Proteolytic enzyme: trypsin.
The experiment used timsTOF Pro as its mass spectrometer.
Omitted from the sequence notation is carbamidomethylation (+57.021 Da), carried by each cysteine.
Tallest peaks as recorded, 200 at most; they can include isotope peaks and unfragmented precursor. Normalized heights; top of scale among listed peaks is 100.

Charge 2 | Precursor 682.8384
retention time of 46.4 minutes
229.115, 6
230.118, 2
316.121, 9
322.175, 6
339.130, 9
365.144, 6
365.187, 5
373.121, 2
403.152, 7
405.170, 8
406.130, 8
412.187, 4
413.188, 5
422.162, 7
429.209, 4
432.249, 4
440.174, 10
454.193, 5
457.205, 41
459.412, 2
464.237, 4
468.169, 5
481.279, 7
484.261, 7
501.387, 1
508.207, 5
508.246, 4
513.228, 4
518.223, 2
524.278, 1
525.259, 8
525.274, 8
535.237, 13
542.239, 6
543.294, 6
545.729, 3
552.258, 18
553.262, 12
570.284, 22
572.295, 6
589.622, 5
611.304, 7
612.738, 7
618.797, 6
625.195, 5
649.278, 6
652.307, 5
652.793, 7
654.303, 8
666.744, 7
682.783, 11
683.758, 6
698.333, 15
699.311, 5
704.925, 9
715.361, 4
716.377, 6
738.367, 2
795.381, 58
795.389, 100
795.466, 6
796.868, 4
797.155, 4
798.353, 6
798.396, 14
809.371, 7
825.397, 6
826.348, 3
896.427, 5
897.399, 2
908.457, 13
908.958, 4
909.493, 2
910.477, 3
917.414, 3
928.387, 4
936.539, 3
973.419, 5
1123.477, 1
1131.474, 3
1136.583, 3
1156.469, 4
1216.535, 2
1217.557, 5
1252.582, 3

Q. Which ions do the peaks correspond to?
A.
  229.115 b2
  230.118 b2 iso1
  429.209 a4
  440.174 b4-NH3
  457.205 b4
  464.237 y4
  570.284 b5
  611.304 y5
  649.278 internal PSFDTT
  698.333 y6
  795.389 y7
  908.457 y8

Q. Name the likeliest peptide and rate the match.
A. IDNNIPSFDTTK
Assignment confidence: 99%

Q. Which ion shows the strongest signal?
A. Assignment for m/z 795.389: y7, i.e. the last 7 residues (PSFDTTK), charge 1+.